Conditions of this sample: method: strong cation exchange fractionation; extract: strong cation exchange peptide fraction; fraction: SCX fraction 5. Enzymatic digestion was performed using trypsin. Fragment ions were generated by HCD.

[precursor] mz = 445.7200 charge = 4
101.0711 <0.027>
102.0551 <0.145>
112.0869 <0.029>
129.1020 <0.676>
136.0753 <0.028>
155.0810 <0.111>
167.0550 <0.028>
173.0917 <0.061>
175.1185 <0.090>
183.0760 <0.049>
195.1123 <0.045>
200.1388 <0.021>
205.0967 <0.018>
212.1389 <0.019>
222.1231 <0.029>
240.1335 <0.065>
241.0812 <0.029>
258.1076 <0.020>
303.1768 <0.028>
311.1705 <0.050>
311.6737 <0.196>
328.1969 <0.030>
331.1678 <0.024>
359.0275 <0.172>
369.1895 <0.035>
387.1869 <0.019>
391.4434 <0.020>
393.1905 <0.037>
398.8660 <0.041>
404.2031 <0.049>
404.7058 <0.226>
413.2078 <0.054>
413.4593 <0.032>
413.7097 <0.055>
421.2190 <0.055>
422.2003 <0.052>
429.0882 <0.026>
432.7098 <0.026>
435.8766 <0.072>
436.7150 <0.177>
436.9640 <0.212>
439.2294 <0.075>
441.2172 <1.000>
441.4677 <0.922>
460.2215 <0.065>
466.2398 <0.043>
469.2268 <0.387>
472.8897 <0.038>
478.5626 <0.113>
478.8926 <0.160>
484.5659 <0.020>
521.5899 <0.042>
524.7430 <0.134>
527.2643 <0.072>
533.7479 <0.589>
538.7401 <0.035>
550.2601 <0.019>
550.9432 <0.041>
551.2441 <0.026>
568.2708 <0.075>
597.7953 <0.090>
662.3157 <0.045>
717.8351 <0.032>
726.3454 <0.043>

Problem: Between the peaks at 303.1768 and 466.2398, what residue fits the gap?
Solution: The distance between the peaks is 163.0630, which fits the residue mass of tyrosine (Y), 163.0633.

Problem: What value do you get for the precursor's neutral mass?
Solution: Neutral mass: 1778.851 Da; formula: (m/z − 1.00728) × 4.

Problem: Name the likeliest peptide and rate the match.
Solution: EAKQEKEEADRYQR, probability 99%

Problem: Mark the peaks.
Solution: parent-H2O++++ at 441.2172; parent-NH3++++ at 441.4677; y(8)++ at 533.7479; y(7)++ at 469.2268; y(6)++ at 404.7058; y(4)++ at 311.6737; a(1) at 102.0551; y(8)-H2O++ at 524.7430; y(1) at 175.1185; y(9)++ at 597.7953; b(5)-H2O at 568.2708; b(4)-H2O at 439.2294; y(12)+++ at 527.2643; y(7)-H2O++ at 460.2215; a(2) at 173.0917; y(13)++++ isotope at 413.7097; b(7)-H2O++ at 413.2078; b(3)-H2O at 311.1705; b(2)-H2O at 183.0760; y(10)++ at 662.3157; y(11)++ at 726.3454; y(3) at 466.2398; y(9)+++ at 398.8660; y(13)+++ at 550.9432; y(5)++ at 369.1895; y(13)++++ at 413.4593; y(11)-NH3++ at 717.8351; int AKQ at 328.1969; R-NH3 immonium at 112.0869; Y immonium at 136.0753; y(2) at 303.1768; Q immonium at 101.0711; int AK at 200.1388; y(11)+++ at 484.5659; int QE at 258.1076; int EKE at 387.1869